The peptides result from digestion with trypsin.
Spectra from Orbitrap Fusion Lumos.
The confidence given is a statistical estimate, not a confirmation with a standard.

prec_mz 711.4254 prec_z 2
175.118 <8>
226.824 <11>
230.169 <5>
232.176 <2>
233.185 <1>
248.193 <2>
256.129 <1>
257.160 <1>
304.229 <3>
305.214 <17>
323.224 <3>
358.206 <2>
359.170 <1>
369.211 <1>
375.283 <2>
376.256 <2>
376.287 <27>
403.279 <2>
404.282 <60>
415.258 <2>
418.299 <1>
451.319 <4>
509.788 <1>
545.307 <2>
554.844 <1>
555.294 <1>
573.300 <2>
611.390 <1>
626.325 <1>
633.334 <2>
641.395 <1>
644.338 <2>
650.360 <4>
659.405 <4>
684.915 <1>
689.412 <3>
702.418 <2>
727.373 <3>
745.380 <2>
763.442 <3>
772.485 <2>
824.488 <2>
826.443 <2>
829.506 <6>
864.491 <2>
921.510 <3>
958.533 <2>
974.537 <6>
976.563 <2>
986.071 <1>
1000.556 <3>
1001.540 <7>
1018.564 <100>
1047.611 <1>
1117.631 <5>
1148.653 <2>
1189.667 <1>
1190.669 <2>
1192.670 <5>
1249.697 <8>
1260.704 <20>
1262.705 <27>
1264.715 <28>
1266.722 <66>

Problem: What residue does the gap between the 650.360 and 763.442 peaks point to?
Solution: The gap equals 113.082 and corresponds to leucine or isoleucine (L/I), which has a residue mass of 113.084.

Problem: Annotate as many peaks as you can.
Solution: {"y_1": 175.118, "PGT internal": 256.129, "y_2-NH3": 257.160, "whole tag": 305.214, "y_3-NH3": 358.206, "PGTI internal": 369.211, "a_1": 376.287, "b_1": 404.282, "y_10²⁺": 509.788, "PGTIGF internal": 573.300, "y_6-NH3": 633.334, "b_4-H2O": 641.395, "y_6": 650.360, "b_4": 659.405, "p-H2O²⁺": 702.418, "y_7": 763.442, "b_5": 772.485, "b_6": 829.506, "y_8": 864.491, "y_9": 921.510, "y_10-H2O": 1000.556, "y_10-NH3": 1001.540, "y_10": 1018.564, "b_8": 1047.611, "b_9": 1148.653}

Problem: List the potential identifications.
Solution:
  [TMTpro]-VPGTIGFATVR (confidence 0.99)

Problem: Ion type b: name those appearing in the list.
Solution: b1, b4, b5, b6, b8 and b9.

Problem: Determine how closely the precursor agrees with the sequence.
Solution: We calculate m/z 711.4254, so the error is 0.0 ppm.

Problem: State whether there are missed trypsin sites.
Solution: There are none.

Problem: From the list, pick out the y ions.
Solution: y1, y6, y7, y8, y9 and y10.